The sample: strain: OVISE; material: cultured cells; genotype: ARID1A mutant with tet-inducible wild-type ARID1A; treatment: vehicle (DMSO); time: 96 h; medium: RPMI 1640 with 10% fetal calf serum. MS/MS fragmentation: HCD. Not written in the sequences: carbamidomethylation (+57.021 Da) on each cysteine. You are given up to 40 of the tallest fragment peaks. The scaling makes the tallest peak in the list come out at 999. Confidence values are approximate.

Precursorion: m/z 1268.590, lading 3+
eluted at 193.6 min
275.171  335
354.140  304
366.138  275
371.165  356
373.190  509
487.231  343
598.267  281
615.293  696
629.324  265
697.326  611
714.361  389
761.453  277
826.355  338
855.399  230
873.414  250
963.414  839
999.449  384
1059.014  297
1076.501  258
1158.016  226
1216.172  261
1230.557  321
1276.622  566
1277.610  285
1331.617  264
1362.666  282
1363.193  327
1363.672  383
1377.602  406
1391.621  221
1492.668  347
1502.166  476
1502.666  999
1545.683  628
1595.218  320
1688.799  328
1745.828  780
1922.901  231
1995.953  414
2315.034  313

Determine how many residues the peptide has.
34 amino acid residues.

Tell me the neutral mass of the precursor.
The expression (m/z − 1.00728) × 3 evaluates to 3802.748 Da.

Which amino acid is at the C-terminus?
K, that is, lysine.

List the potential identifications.
MIQNQVSPEDALYGFDSYGPVTDSLIHEGENSYK, 99%

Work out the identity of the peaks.
697.33: y6+; 826.36: y7+; 963.41: y8+; 1076.50: y9+; 1276.62: y11+; 1391.62: y12+; 1492.67: y13+; 1688.80: y15+; 1745.83: y16+; 873.41: y16++; 1995.95: y18+; 2315.03: y21+; 1158.02: y21++; 1331.62: y24++; 1502.17: y27++; 1545.68: y28++; 1595.22: y29++; 373.19: b3+; 487.23: b4+; 615.29: b5+; 714.36: b6+; 1230.56: y22-H2O++; 598.27: b5-NH3+; 371.17: internal QNQ; 1502.67: y27++ M+1

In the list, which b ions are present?
b3, b4, b5 and b6.